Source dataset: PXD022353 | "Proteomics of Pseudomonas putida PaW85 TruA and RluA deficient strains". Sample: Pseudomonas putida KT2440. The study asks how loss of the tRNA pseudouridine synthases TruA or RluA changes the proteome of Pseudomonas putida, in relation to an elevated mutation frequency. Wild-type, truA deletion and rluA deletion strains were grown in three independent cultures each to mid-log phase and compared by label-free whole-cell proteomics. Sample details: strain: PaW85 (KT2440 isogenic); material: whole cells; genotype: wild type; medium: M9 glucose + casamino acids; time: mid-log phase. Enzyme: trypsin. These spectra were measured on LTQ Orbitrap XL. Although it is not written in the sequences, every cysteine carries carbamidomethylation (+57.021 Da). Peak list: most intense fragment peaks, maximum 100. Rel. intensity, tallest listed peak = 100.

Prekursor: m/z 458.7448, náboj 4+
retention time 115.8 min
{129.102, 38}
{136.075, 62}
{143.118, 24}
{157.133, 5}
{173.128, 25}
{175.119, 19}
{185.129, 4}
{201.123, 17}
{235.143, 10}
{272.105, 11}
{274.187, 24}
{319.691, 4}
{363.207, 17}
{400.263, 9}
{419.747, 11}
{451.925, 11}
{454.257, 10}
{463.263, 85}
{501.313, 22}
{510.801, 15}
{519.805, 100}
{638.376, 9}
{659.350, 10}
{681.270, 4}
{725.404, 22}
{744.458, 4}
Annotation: 400.26 y_3+ +PRK, 501.31 y_4+ +T, 638.38 y_5+ +H, 319.69 y_5++, 725.40 y_6+ +S, 363.21 y_6++, 419.75 y_7++ +L, 463.26 y_8++ +S, 519.81 y_9++ +L, 681.27 b_6+, 129.10 y_1-H2O+, 454.26 y_8-H2O++, 510.80 y_9-H2O++, 235.14 a_2+, 173.13 int. LS-CO, 201.12 int. LS, 136.08 Imm-Y
Candidate: VYDSDTILSLSHTPRK 99%
Modified residues: none
Precursor mass error: +1.4 ppm
Intensity explained: 80%
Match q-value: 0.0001
Species: Pseudomonas putida
Measured neutral mass: 1830.950 Da
Order taken from the database: V1-T6, P14-K16